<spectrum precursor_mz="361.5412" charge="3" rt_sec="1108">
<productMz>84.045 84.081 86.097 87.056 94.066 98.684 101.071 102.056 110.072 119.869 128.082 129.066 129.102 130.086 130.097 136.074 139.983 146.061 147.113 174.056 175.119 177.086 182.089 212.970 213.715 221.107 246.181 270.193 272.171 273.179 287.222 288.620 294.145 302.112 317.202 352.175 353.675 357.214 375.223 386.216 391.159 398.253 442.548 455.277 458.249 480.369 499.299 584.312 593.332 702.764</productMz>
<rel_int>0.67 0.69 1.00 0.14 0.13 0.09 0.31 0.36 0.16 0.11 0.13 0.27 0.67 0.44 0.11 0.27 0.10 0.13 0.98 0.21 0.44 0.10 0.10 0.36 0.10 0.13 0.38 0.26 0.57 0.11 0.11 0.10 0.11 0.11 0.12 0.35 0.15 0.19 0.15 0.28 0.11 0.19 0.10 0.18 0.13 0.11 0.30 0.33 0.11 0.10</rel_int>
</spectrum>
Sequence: RLQGELNPR
Assignment confidence: very strong, 99%
Mods: none
Chemical formula: C45H79N17O14
Explained intensity: 39%
Backbone bonds with an ion: 7 of 8
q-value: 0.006
Protein match: Cardiotrophin-1 (CTF1, A0A3Q1LWW2)
Labelled peaks: {"y1+": 175.119, "y2+": 272.171, "y3+": 386.216, "y4+": 499.299, "b2+": 270.193, "b3+": 398.253, "b4+": 455.277, "b5+": 584.312, "imm E-H2O": 84.045, "imm L/I": 86.097, "imm N": 87.056, "imm Q": 101.071, "imm E": 102.056}

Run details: The sample is from Bos taurus. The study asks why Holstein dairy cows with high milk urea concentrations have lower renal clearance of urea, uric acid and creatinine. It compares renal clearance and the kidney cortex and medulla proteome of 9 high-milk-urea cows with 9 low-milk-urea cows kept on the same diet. Sample conditions: strain: German Holstein; material: kidney cortex and medulla; medium: total mixed ration, 15% crude protein. The proteins underwent trypsin digestion. MS used: Q Exactive HF.